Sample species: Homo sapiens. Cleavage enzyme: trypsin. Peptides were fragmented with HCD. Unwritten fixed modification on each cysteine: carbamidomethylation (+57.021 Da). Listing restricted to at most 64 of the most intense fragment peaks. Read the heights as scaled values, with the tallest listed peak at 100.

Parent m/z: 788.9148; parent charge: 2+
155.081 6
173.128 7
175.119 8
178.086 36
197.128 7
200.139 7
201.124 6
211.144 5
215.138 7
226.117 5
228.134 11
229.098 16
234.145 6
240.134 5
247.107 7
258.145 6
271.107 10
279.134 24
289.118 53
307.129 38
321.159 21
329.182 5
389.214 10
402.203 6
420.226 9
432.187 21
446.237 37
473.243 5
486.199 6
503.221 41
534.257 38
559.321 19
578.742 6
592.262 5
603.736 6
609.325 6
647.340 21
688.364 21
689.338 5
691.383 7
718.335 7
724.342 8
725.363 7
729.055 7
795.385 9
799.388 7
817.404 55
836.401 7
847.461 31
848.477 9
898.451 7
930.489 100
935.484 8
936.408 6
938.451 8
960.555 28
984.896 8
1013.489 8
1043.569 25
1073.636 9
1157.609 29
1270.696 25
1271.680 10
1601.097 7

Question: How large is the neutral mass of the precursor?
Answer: 1575.815 Da. Working: subtract the proton mass 1.00728 from the m/z, then multiply by 2.

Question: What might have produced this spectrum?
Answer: [Acetyl]-YTLNILEEIGGGQK - 0.99

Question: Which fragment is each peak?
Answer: 389.214 (y4); 446.237 (y5); 559.321 (y6); 688.364 (y7); 817.404 (y8); 930.489 (y9); 1043.569 (y10); 1157.609 (y11); 1270.696 (y12); 307.129 (b2); 534.257 (b4); 647.340 (b5); 258.145 (y2-NH3); 799.388 (y8-H2O); 289.118 (b2-H2O); 402.203 (b3-H2O); 178.086 (a1); 279.134 (a2); 197.128 (TL-H2O internal); 200.139 (LN-CO internal); 215.138 (TL internal); 228.134 (LN internal); 329.182 (TLN internal)